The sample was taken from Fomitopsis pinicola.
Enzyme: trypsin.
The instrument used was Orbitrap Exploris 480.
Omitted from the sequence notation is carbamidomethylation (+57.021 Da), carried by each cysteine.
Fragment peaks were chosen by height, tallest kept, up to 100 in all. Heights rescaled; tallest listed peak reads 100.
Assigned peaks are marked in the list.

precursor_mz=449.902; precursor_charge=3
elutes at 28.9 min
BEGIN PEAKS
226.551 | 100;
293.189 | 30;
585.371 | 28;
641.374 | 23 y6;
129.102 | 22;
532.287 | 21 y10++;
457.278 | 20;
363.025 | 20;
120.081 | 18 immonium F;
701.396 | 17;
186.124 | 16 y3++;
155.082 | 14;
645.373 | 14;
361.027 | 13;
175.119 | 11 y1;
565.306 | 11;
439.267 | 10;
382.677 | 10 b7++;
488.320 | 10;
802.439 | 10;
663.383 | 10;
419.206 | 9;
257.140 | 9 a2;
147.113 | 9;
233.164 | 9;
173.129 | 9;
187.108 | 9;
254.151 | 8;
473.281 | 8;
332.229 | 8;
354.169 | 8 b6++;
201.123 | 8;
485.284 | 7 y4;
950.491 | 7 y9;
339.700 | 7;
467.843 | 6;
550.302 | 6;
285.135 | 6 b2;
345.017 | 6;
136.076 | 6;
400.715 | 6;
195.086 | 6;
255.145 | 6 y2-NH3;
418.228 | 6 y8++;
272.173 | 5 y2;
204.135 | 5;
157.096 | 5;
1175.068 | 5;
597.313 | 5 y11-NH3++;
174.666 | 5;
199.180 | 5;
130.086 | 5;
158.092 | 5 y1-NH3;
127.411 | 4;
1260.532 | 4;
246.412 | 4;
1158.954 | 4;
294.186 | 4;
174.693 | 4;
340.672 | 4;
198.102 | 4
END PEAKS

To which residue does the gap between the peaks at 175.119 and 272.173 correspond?
Delta = 97.054; match: proline (P) (residue mass 97.053).

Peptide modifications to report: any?
Yes (deamidation on N4).

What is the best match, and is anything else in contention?
HFLN(+0.98)GHGVNVPR
Estimated probability: 0.98
Runners-up: nothing close

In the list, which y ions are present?
y1, y2, y3, y4, y6, y8, y9 and y10.

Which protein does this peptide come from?
UTP--glucose-1-phosphate uridylyltransferase (FOMPIDRAFT_1160135, S8EHB2, Fomitopsis schrenkii), residues 374 to 385.